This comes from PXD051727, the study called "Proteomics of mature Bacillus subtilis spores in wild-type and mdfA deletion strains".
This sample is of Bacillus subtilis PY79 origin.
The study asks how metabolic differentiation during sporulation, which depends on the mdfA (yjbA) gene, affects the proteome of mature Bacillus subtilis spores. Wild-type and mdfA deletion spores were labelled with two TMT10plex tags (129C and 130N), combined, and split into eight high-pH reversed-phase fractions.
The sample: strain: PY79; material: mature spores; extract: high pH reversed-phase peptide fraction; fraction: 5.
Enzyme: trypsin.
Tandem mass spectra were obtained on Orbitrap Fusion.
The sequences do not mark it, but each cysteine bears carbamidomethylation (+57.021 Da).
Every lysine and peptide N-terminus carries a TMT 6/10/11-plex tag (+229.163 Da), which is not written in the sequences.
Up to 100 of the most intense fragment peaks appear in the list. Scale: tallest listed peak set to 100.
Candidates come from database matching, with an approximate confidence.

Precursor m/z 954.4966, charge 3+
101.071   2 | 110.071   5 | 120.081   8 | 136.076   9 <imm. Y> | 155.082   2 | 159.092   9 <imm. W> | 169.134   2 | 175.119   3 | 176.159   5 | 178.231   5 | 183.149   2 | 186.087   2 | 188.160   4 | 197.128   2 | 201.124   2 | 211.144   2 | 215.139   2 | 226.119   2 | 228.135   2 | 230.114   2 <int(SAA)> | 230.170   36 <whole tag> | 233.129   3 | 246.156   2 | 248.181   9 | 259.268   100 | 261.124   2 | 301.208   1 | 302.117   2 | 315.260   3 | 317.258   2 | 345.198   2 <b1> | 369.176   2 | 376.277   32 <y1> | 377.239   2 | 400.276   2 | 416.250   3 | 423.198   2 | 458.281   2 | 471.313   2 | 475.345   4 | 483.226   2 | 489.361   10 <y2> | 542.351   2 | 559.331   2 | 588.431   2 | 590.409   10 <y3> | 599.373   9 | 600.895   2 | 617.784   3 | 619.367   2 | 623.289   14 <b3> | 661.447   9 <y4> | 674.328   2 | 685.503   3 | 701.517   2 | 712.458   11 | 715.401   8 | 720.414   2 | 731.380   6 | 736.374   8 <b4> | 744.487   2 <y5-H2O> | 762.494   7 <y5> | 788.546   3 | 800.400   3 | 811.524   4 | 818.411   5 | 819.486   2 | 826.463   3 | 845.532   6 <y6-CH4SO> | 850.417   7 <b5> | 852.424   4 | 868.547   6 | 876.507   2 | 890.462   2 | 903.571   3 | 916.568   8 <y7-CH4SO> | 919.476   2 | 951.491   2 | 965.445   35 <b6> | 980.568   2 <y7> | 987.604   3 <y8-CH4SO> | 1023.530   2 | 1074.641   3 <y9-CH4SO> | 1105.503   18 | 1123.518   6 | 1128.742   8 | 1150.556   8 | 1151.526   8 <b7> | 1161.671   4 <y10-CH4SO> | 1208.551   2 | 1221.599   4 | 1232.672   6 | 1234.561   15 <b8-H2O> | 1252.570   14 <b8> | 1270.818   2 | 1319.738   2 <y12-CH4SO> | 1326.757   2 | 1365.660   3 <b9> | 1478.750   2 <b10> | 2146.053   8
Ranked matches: {"DYDLNDWTLISASSAAM(+15.99)TATLK": "confident"}
PTMs: oxidation on M17; Molecular formula: C120[13C]8H203N27[15N]2O42S; Monoisotopic mass: 2860.4570 Da; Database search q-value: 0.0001; Source protein: Glycine betaine-binding protein OpuAC (opuAC, P46922); Residues: 58-79; Species: Bacillus subtilis; Order not fixed by the main ion series: Y2-D3, S11-A15, A16-M17